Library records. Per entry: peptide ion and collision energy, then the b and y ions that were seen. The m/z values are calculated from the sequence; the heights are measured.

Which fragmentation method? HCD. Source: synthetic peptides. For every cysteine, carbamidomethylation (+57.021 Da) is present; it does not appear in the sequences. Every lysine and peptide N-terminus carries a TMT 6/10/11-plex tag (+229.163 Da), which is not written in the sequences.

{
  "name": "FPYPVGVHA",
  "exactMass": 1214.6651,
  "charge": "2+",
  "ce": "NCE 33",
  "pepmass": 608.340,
  "peaks": [[227.114, 100, "y(2)+"], [326.182, 5, "y(3)+"], [377.239, 29, "b(1)+"], [383.204, 12, "y(4)+"], [474.291, 2, "b(2)+"], [563.816, 17, "b(8)++"], [579.325, 8, "y(6)+"], [637.355, 28, "b(3)+"], [734.407, 1, "b(4)+"], [833.476, 11, "b(5)+"], [839.441, 7, "y(8)+"], [890.497, 36, "b(6)+"], [989.566, 42, "b(7)+"]]
}

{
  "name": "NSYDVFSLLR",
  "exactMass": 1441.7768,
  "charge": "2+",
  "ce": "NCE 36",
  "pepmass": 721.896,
  "peaks": [[175.119, 63, "y(1)+"], [288.203, 6, "y(2)+"], [344.213, 26, "b(1)+"], [401.287, 4, "y(3)+"], [431.245, 12, "b(2)+"], [488.319, 7, "y(4)+"], [594.308, 8, "b(3)+"], [635.388, 9, "y(5)+"], [709.335, 100, "b(4)+"], [734.456, 81, "y(6)+"], [808.404, 54, "b(5)+"], [849.483, 12, "y(7)+"], [955.472, 24, "b(6)+"], [1012.546, 11, "y(8)+"], [1042.504, 38, "b(7)+"], [1099.578, 25, "y(9)+"], [1155.588, 16, "b(8)+"], [1268.672, 16, "b(9)+"]]
}

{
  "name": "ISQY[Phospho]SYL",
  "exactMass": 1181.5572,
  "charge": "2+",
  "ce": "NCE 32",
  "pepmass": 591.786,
  "peaks": [[132.102, 35, "y(1)+"], [295.165, 43, "y(2)+"], [343.254, 39, "b(1)+"], [430.286, 25, "b(2)+"], [558.345, 76, "b(3)+"], [801.375, 50, "b(4)+"], [888.407, 100, "b(5)+"], [1051.470, 39, "b(6)+"]]
}

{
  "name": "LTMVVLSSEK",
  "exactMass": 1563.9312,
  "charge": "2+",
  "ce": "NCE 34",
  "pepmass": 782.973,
  "peaks": [[343.254, 100, "b(1)+"], [376.276, 66, "y(1)+"], [444.302, 54, "b(2)+"], [505.318, 17, "y(2)+"], [575.342, 59, "b(3)+"], [592.350, 31, "y(3)+"], [674.411, 65, "b(4)+"], [679.382, 54, "y(4)+"], [773.479, 49, "b(5)+"], [792.466, 44, "y(5)+"], [886.563, 22, "b(6)+"], [891.535, 34, "y(6)+"], [973.595, 9, "b(7)+"], [990.603, 16, "y(7)+"], [1060.627, 1, "b(8)+"], [1121.644, 9, "y(8)+"], [1189.670, 3, "b(9)+"], [1222.691, 16, "y(9)+"]]
}

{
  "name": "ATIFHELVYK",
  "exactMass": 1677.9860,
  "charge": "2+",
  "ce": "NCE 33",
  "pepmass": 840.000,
  "peaks": [[301.207, 23, "b(1)+"], [376.276, 100, "y(1)+"], [402.255, 32, "b(2)+"], [515.339, 50, "b(3)+"], [539.339, 51, "y(2)+"], [638.407, 28, "y(3)+"], [662.407, 55, "b(4)+"], [751.492, 30, "y(4)+"], [799.466, 31, "b(5)+"], [880.534, 34, "y(5)+"], [928.509, 24, "b(6)+"], [1017.593, 33, "y(6)+"], [1041.593, 19, "b(7)+"], [1140.661, 31, "b(8)+"], [1164.661, 43, "y(7)+"], [1303.725, 16, "b(9)+"]]
}

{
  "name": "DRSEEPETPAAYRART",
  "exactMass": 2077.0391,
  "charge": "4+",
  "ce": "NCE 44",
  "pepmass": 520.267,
  "peaks": [[120.066, 2, "y(1)+"], [251.153, 23, "b(2)++"], [276.167, 3, "y(2)+"], [294.669, 8, "b(3)++"], [333.688, 2, "y(5)++"], [336.186, 2, "y(9)+++"], [345.197, 63, "b(1)+"], [347.204, 12, "y(3)+"], [359.190, 44, "b(4)++"], [369.206, 4, "y(6)++"], [404.725, 2, "y(7)++"], [411.551, 2, "y(11)+++"], [423.711, 99, "b(5)++"], [453.251, 52, "y(8)++"], [472.238, 35, "b(6)++"], [501.298, 1, "b(2)+"], [503.775, 21, "y(9)++"], [536.759, 100, "b(7)++"], [568.296, 12, "y(10)++"], [577.955, 3, "b(13)+++"], [578.624, 3, "y(15)+++"], [587.283, 47, "b(8)++"], [601.634, 3, "b(14)+++"], [616.823, 27, "y(11)++"], [635.809, 5, "b(9)++"], [671.328, 11, "b(10)++"], [681.344, 2, "y(12)++"], [706.846, 3, "b(11)++"], [717.373, 3, "b(4)+"], [789.381, 3, "y(14)++"], [846.415, 8, "b(5)+"], [905.495, 4, "y(8)+"], [1072.511, 3, "b(7)+"], [1173.558, 1, "b(8)+"]]
}

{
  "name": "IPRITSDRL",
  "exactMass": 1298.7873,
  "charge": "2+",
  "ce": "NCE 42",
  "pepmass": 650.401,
  "peaks": [[132.102, 2, "y(1)+"], [288.203, 91, "y(2)+"], [343.254, 100, "b(1)+"], [403.230, 3, "y(3)+"], [440.307, 2, "b(2)+"], [449.290, 1, "b(6)++"], [479.277, 22, "y(8)++"], [490.262, 3, "y(4)+"], [506.803, 66, "b(7)++"], [584.854, 94, "b(8)++"], [591.310, 13, "y(5)+"], [596.408, 6, "b(3)+"], [704.394, 9, "y(6)+"], [957.548, 6, "y(8)+"], [1012.599, 54, "b(7)+"]]
}

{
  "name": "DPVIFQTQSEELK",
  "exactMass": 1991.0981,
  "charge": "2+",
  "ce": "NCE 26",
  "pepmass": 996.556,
  "peaks": [[345.197, 100, "b(1)+"], [376.276, 28, "y(1)+"], [442.250, 2, "b(2)+"], [489.360, 20, "y(2)+"], [541.318, 21, "b(3)+"], [618.402, 13, "y(3)+"], [654.402, 42, "b(4)+"], [726.401, 2, "y(10)++"], [747.445, 5, "y(4)+"], [801.471, 17, "b(5)+"], [824.461, 28, "y(12)++"], [834.477, 13, "y(5)+"], [929.529, 14, "b(6)+"], [962.536, 8, "y(6)+"], [1030.577, 6, "b(7)+"], [1063.583, 15, "y(7)+"], [1158.636, 3, "b(8)+"], [1191.642, 10, "y(8)+"], [1245.668, 2, "b(9)+"], [1338.710, 15, "y(9)+"], [1374.710, 1, "b(10)+"], [1451.794, 4, "y(10)+"], [1503.753, 2, "b(11)+"], [1647.916, 10, "y(12)+"]]
}

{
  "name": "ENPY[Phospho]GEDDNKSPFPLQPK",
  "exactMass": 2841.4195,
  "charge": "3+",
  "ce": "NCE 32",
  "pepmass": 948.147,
  "peaks": [[359.213, 32, "b(1)+"], [376.276, 31, "y(1)+"], [406.266, 6, "y(5)++"], [473.256, 65, "b(2)+"], [473.328, 100, "y(2)+"], [601.387, 14, "y(3)+"], [750.471, 6, "y(9)++"], [807.493, 55, "y(10)++"], [811.524, 42, "y(5)+"], [850.882, 15, "b(10)++"], [865.006, 23, "y(11)++"], [894.398, 14, "b(11)++"], [922.520, 11, "y(12)++"], [1015.552, 7, "y(14)++"], [1016.459, 36, "b(13)++"], [1055.645, 20, "y(7)+"], [1114.429, 12, "b(7)+"], [1121.527, 13, "b(15)++"], [1137.066, 12, "y(15)++"], [1142.677, 9, "y(8)+"], [1185.593, 52, "y(16)++"], [1229.456, 19, "b(8)+"], [1242.614, 9, "y(17)++"]]
}

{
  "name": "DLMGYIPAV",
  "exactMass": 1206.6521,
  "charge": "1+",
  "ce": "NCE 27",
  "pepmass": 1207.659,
  "peaks": [[286.176, 3, "y(3)+"], [345.197, 3, "b(1)+"], [399.260, 1, "y(4)+"], [458.281, 4, "b(2)+"], [589.322, 8, "b(3)+"], [646.343, 7, "b(4)+"], [809.406, 53, "b(5)+"], [922.491, 100, "b(6)+"], [1019.543, 1, "b(7)+"], [1090.580, 4, "b(8)+"]]
}

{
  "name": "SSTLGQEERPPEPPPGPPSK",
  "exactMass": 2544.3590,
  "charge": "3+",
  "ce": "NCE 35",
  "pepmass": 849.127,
  "peaks": [[280.684, 3, "y(3)++"], [317.202, 32, "b(1)+"], [329.210, 16, "y(4)++"], [376.276, 25, "y(1)+"], [404.234, 27, "b(2)+"], [406.247, 14, "y(6)++"], [454.774, 55, "y(7)++"], [463.308, 3, "y(2)+"], [503.300, 39, "y(8)++"], [505.282, 38, "b(3)+"], [560.361, 30, "y(3)+"], [609.320, 42, "b(9)++"], [616.348, 2, "y(10)++"], [618.366, 34, "b(4)+"], [657.413, 75, "y(4)+"], [657.846, 3, "b(10)++"], [664.874, 16, "y(11)++"], [675.387, 22, "b(5)+"], [706.373, 5, "b(11)++"], [714.435, 42, "y(5)+"], [742.925, 18, "y(12)++"], [770.894, 100, "b(12)++"], [803.446, 30, "b(6)+"], [807.446, 22, "y(13)++"], [811.488, 94, "y(6)+"], [819.420, 25, "b(13)++"], [867.947, 11, "b(14)++"], [871.967, 6, "y(14)++"], [908.540, 79, "y(7)+"], [916.473, 4, "b(15)++"], [932.489, 34, "b(7)+"], [935.997, 4, "y(15)++"], [944.984, 17, "b(16)++"], [964.507, 22, "y(16)++"], [993.510, 5, "b(17)++"], [1005.593, 94, "y(8)+"], [1021.049, 10, "y(17)++"], [1061.531, 24, "b(8)+"], [1071.573, 7, "y(18)++"], [1085.552, 3, "b(19)++"], [1115.089, 9, "y(19)++"], [1217.632, 13, "b(9)+"], [1328.741, 20, "y(11)+"], [1540.781, 38, "b(12)+"], [1637.833, 4, "b(13)+"]]
}

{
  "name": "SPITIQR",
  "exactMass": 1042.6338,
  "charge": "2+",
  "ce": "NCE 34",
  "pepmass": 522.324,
  "peaks": [[175.119, 100, "y(1)+"], [303.178, 5, "y(2)+"], [317.202, 66, "b(1)+"], [364.227, 2, "y(6)++"], [414.255, 1, "b(2)+"], [416.262, 14, "y(3)+"], [517.309, 8, "y(4)+"], [527.339, 25, "b(3)+"], [628.387, 61, "b(4)+"], [630.393, 3, "y(5)+"], [727.446, 50, "y(6)+"], [741.471, 24, "b(5)+"], [869.529, 22, "b(6)+"]]
}

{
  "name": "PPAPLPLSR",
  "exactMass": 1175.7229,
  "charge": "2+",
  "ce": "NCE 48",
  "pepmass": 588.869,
  "peaks": [[175.119, 100, "y(1)+"], [262.151, 12, "y(2)+"], [327.223, 11, "b(1)+"], [424.276, 3, "b(2)+"], [472.288, 34, "y(4)+"], [495.313, 85, "b(3)+"], [585.372, 3, "y(5)+"], [592.366, 7, "b(4)+"], [682.425, 18, "y(6)+"], [705.450, 24, "b(5)+"], [753.462, 4, "y(7)+"], [850.515, 23, "y(8)+"]]
}

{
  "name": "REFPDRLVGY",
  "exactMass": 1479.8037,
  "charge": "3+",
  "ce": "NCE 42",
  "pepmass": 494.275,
  "peaks": [[182.081, 73, "y(1)+"], [193.639, 34, "b(1)++"], [239.103, 30, "y(2)+"], [258.161, 22, "b(2)++"], [331.695, 17, "b(3)++"], [380.221, 5, "b(4)++"], [437.735, 100, "b(5)++"], [515.314, 9, "b(2)+"], [515.785, 12, "b(6)++"], [607.356, 24, "y(5)+"], [662.382, 35, "b(3)+"], [722.383, 12, "y(6)+"], [819.436, 42, "y(7)+"], [874.462, 28, "b(5)+"], [966.504, 12, "y(8)+"]]
}